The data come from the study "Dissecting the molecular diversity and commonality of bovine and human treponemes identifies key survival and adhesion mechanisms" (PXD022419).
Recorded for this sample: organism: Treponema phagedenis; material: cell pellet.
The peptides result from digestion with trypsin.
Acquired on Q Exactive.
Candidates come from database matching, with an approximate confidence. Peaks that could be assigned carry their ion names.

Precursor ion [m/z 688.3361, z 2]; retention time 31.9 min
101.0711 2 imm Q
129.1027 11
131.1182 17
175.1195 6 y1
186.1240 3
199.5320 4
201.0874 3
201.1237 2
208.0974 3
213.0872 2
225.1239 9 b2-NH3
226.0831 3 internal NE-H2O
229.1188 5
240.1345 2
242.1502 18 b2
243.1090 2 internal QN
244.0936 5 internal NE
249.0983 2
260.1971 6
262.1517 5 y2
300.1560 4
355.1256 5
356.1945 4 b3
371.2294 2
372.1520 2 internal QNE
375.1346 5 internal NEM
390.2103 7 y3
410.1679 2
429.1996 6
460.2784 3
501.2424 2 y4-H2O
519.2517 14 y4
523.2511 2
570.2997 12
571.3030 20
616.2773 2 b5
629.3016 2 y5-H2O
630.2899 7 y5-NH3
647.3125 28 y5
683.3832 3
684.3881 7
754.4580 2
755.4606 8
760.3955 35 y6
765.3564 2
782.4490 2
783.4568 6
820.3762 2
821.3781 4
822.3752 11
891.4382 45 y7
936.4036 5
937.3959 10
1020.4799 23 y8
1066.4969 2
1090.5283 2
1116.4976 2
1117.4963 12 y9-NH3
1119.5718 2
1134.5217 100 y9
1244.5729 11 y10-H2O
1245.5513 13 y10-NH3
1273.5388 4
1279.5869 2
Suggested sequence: LQNEMLQEQSR 99%
PTMs: none; Residues the ladder does not order: L1-Q2